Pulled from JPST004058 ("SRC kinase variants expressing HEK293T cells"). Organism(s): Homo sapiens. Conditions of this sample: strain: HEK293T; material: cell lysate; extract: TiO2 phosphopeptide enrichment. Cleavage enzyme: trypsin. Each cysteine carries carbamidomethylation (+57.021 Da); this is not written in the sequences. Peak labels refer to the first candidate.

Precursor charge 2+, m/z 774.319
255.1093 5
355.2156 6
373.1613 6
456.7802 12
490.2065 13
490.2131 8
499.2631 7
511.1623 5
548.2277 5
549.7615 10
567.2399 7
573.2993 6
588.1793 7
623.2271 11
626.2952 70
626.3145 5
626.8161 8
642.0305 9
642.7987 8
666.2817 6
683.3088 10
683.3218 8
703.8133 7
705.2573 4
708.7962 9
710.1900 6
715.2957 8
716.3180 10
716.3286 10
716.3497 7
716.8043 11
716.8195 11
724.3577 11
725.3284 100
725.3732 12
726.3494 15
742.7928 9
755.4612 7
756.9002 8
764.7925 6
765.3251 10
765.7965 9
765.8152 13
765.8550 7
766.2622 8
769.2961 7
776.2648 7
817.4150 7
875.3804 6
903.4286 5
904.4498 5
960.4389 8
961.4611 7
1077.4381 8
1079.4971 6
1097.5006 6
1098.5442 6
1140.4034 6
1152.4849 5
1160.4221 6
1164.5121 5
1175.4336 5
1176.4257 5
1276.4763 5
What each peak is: 725.3284 p-H3PO4^2, 626.2952 y12^2, 490.2065 b5-H3PO4, 716.8043 y13^2, 765.3251 p-H2O^2, 765.7965 p-NH3^2, 960.4389 y9, 1077.4381 b11-H3PO4, 588.1793 b5, 1079.4971 y10-H2O, 573.2993 y5, 355.2156 y3-H2O, 1097.5006 y10, 1175.4336 b11, 903.4286 y8, 1276.4763 b12
Sequence: DT[Phospho]PGHGSGWAETPR (confidence 99%)
Modifications: phosphorylation on T2
Chemical formula: C62H91N20O25P
Bonds covered: 8 of 13
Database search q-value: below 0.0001
Taxon: Homo sapiens
Precursor neutral mass: 1546.623 Da